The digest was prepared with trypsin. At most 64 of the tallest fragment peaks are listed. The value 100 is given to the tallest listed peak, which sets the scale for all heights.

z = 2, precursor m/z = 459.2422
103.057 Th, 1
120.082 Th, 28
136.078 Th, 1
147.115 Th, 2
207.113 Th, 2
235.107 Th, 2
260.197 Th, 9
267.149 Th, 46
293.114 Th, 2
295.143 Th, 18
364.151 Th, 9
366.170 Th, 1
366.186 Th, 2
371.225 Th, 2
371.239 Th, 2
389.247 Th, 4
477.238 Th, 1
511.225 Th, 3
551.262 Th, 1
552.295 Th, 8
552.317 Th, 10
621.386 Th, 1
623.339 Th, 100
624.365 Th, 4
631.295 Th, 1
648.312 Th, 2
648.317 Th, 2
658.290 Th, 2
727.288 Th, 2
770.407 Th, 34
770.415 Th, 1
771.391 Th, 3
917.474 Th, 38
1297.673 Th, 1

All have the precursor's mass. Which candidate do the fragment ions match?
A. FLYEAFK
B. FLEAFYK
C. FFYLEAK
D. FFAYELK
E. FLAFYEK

Best fit: D
b and y ions matched in the spectrum: 2 for A, 2 for B, 4 for C, 9 for D and 2 for E.

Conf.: confident
Identified fragments: y1 = 147.115, y2 = 260.197, y3 = 389.247, y4 = 552.295, y5 = 623.339, y6 = 770.407, b2 = 295.143, b3 = 366.186, b5 = 658.290, y3-H2O = 371.225, b4-H2O = 511.225, a2 = 267.149, parent = 917.474, AY-CO internal = 207.113, AY internal = 235.107, YE internal = 293.114, AYE internal = 364.151, AYEL internal = 477.238, immonium F = 120.082, immonium Y = 136.078